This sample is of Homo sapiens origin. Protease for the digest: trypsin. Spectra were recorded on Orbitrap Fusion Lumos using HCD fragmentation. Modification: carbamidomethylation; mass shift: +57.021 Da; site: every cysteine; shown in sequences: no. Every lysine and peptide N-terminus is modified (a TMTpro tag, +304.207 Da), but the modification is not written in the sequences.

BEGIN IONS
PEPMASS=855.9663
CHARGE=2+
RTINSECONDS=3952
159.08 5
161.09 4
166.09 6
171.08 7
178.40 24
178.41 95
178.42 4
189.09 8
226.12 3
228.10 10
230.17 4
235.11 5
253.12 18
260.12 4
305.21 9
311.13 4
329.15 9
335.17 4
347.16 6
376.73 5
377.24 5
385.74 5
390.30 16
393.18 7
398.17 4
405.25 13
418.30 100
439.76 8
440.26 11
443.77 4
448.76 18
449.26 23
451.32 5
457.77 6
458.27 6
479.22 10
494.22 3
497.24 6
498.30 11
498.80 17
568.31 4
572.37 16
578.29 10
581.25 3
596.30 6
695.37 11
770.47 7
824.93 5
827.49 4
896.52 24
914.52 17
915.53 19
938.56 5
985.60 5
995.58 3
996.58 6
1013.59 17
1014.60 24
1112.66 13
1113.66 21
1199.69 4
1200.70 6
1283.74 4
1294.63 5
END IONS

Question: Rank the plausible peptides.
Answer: LPGPTGSVVSTGTSF (confidence 0.99)

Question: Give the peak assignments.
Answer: 166.09 [y1]; 235.11 [y2-H2O]; 253.12 [y2]; 260.12 [int(TGT)]; 305.21 [cleaved tag]; 347.16 [int(STGT)]; 390.30 [a1]; 393.18 [y4-H2O]; 418.30 [b1]; 494.22 [y5-H2O]; 497.24 [int(PGPTGS)]; 572.37 [b3]; 581.25 [y6-H2O]; 770.47 [b5]; 827.49 [b6]; 896.52 [b7-H2O]; 914.52 [b7]; 915.53 [b7 iso1]; 985.60 [a8]; 995.58 [b8-H2O]; 1013.59 [b8]; 1112.66 [b9]; 1199.69 [b10]

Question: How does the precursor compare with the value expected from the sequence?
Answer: Taking 855.9653 as the calculated m/z, the error equals +1.2 ppm.

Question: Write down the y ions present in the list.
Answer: y1 and y2.

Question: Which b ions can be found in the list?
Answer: b1, b3, b5, b6, b7, b8, b9 and b10.

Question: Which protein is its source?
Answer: Mitochondrial antiviral-signaling protein (MAVS, Q7Z434), residues 240 to 254.